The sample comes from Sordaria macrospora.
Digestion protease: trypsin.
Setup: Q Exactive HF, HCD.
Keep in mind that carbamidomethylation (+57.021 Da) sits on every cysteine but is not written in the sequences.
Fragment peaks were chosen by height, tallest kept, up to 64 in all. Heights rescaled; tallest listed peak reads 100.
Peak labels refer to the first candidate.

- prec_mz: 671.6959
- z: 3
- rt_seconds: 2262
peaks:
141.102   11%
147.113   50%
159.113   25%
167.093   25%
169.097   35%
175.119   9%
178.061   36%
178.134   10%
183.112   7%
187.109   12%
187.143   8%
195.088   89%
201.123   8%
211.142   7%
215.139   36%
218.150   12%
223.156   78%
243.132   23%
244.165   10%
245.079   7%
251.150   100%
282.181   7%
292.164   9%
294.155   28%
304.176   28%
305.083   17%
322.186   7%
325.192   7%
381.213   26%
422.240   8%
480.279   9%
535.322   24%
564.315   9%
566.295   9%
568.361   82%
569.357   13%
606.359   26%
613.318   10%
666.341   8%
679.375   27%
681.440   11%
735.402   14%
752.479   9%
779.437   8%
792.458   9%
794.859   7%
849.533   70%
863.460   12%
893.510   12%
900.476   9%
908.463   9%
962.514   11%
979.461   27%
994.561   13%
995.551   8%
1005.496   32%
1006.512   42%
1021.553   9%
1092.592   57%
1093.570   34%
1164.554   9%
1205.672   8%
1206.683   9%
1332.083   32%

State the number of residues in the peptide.
19 residues in total.

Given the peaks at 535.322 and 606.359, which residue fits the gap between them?
The match is alanine (A): gap 71.037, residue mass 71.037.

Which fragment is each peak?
147.11 [y(1) +K]; 244.17 [y(2) +P]; 568.36 [y(5) +PAR]; 681.44 [y(6) +L]; 752.48 [y(7) +A]; 849.53 [y(8) +P]; 422.24 [b(4)]; 535.32 [b(5) +L]; 606.36 [b(6) +A]; 735.40 [b(7) +E]; 979.46 [b(9) +DE]; 1164.55 [b(11) +NA]; 282.18 [int. PAL]

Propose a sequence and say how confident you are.
PPNLLAEDENAPALPARPK [almost certain, 99%]

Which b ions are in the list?
b4, b5, b6, b7, b9 and b11.

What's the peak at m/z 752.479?
Ion y(7) is the peak at m/z 752.479: the last 7 residues (ALPARPK), charge 1+.